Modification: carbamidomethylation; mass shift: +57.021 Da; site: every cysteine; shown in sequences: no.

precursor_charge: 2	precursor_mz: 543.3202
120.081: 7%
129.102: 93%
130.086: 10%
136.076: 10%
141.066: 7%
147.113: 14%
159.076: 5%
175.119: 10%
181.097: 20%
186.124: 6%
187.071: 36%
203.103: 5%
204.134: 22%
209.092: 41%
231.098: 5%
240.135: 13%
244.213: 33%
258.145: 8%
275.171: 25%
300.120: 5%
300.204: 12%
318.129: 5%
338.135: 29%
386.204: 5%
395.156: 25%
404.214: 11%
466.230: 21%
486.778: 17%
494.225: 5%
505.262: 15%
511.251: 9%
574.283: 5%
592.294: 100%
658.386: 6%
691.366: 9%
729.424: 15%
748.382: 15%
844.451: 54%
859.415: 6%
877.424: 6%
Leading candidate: IKDADGVIVR (0.90)
Intensity explained: 14%
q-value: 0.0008
Neutral mass: 1084.626 Da
Peak labels: 844.45 y8; 486.78 y9 2+; 729.42 y7; 175.12 y1; 658.39 y6

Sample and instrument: The sample under study is from Entamoeba histolytica HM-1:IMSS. Proteolysis was carried out with trypsin. The spectra were recorded on Orbitrap Fusion Lumos.